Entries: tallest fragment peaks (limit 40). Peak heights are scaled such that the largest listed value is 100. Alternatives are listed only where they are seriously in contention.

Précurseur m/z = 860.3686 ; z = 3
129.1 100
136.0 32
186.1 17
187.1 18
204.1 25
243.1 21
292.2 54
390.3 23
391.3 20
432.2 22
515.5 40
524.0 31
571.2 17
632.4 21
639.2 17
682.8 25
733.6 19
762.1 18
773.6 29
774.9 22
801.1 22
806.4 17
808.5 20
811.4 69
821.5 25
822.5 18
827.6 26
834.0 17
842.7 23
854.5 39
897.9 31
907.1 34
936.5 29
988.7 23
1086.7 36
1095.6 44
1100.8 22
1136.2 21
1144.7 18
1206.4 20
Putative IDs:
1. YKVDYESQSTDTQNFSSES[+79.9663]KR (0.35)
2. YKVDYESQSTDTQNFSS[+79.9663]ESKR (0.30)
3. YKVDYESQSTDTQNFS[+79.9663]SESKR (0.30)
Assignments for the first candidate: [(136.0, "immonium Y"), (292.2, "b2"), (632.4, "y10++"), (773.6, "y6 or b13++"), (806.4, "y20+++"), (821.5, "b14-H2O++"), (842.7, "y15-H3PO4++"), (854.5, "p-H2O+++"), (907.1, "y16-H3PO4++"), (936.5, "y8-H3PO4"), (988.7, "y17-H3PO4++"), (1100.8, "b9"), (1144.7, "y19++ or y9-H2O")]

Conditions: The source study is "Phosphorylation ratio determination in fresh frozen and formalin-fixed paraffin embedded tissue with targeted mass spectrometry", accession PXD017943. Biological source: Homo sapiens. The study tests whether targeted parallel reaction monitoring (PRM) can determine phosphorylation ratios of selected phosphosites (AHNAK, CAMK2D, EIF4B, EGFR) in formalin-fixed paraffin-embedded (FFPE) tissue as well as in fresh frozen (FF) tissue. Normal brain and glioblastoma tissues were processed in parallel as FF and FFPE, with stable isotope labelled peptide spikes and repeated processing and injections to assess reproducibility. Conditions of this sample: material: fresh frozen brain tissue; clinical group: glioblastoma multiforme. Instrument of acquisition: Orbitrap Fusion Lumos. Fragment m/z values are accurate only to about 0.5.